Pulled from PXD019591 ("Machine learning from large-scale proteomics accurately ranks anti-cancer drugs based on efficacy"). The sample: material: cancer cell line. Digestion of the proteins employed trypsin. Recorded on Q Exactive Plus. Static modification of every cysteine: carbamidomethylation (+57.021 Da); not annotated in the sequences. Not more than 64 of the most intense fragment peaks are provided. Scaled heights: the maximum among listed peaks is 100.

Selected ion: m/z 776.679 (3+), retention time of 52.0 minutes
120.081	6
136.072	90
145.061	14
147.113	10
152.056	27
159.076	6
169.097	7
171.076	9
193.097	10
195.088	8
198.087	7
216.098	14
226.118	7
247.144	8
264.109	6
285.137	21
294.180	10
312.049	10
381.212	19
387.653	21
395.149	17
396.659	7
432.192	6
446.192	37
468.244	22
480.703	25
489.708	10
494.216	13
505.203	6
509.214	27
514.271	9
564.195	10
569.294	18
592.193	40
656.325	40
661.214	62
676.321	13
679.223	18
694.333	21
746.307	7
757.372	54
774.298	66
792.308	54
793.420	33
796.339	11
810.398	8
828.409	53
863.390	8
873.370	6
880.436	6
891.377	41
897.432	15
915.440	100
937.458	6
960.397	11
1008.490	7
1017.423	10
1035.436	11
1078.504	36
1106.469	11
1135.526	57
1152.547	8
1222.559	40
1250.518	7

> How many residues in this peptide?
The peptide is 23 residues long.

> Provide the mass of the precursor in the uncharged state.
2327.015 Da, the result of (m/z minus 1.00728) times 3.

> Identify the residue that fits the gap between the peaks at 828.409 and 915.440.
Observed difference: 87.031. Matching residue: serine (S). Residue mass: 87.032.

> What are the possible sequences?
1. HGS[Phospho]MVSLVSGASGYSATSTSSFK, 0.99

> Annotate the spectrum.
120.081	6 immonium F
136.072	90 none
145.061	14 int(SG)
147.113	10 y1
152.056	27 none
159.076	6 int(AS)
169.097	7 none
171.076	9 none
193.097	10 none
195.088	8 b2
198.087	7 int(SGA-H2O)
216.098	14 int(SGA)
226.118	7 none
247.144	8 none
264.109	6 b3-H3PO4
285.137	21 none
294.180	10 y2
312.049	10 none
381.212	19 y3
387.653	21 b7-H2O^2
395.149	17 b4-H3PO4
396.659	7 b7^2
432.192	6 none
446.192	37 b8^2
468.244	22 y4
480.703	25 b9-H2O^2
489.708	10 b9^2
494.216	13 b5-H3PO4
505.203	6 none
509.214	27 b10-H2O^2
514.271	9 none
564.195	10 a5
569.294	18 y5
592.193	40 b5
656.325	40 y6
661.214	62 b6-H2O
676.321	13 none
679.223	18 b6
694.333	21 b7-H3PO4
746.307	7 none
757.372	54 y7
774.298	66 b7-H2O
792.308	54 b7
793.420	33 none
796.339	11 none
810.398	8 y8-H2O
828.409	53 y8
863.390	8 none
873.370	6 b8-H2O
880.436	6 b9-H3PO4
891.377	41 b8
897.432	15 y9-H2O
915.440	100 y9
937.458	6 b10-H3PO4
960.397	11 b9-H2O
1008.490	7 b11-H3PO4
1017.423	10 b10-H2O
1035.436	11 b10
1078.504	36 y10
1106.469	11 b11
1135.526	57 y11
1152.547	8 b13-H3PO4
1222.559	40 y12
1250.518	7 b13

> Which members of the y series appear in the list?
y1, y2, y3, y4, y5, y6, y7, y8, y9, y10, y11 and y12.

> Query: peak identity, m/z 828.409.
The peak at m/z 828.409 is y8: the last 8 residues (ATSTSSFK), charge 1+.